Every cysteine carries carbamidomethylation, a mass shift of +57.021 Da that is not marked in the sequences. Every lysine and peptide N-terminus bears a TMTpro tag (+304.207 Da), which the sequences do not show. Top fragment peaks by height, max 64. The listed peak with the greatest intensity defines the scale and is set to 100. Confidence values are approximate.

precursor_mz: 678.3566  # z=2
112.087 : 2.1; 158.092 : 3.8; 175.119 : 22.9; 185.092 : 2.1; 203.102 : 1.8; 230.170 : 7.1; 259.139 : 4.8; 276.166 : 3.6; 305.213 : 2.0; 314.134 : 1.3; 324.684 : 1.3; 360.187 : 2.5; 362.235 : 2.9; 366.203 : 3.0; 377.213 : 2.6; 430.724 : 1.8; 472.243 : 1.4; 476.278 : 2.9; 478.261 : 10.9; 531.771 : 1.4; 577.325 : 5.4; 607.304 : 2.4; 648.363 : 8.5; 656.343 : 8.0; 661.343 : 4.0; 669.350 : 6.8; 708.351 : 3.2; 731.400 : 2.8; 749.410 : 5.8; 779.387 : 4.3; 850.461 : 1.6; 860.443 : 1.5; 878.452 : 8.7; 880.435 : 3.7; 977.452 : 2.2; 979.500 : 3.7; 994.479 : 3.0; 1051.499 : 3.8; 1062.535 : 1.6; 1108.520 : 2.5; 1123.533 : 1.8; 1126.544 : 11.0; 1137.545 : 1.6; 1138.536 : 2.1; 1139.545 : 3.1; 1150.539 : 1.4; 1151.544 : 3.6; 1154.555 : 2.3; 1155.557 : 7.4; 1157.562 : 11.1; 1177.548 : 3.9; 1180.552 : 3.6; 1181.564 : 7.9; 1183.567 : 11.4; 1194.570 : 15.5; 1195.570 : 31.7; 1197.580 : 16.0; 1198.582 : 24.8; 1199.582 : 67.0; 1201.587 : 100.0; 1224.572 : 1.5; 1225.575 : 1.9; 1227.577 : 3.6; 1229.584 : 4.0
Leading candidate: GNTATETTTR
Estimated confidence: 0.99
Mods: only the fixed ones; Precursor mass error: -2.0 ppm; Matched intensity: 25%; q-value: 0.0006; Order not shown by the fragments: none
Annotation:
112.087 → R-NH3 immonium
158.092 → y1-NH3
175.119 → y1
259.139 → y2-NH3
276.166 → y2
305.213 → cleaved tag
360.187 → y3-NH3
362.235 → b1
377.213 → y3
476.278 → b2
478.261 → y4
577.325 → b3
607.304 → y5
648.363 → b4
669.350 → p-H2O²⁺
708.351 → y6
731.400 → b5-H2O
749.410 → b5
779.387 → y7
850.461 → a6
860.443 → b6-H2O
878.452 → b6
880.435 → y8
977.452 → y9-NH3
979.500 → b7
994.479 → y9
1062.535 → b8-H2O

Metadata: The sample was obtained from Homo sapiens. Cleavage enzyme: trypsin. Which instrument and fragmentation? Orbitrap Exploris 480 and HCD.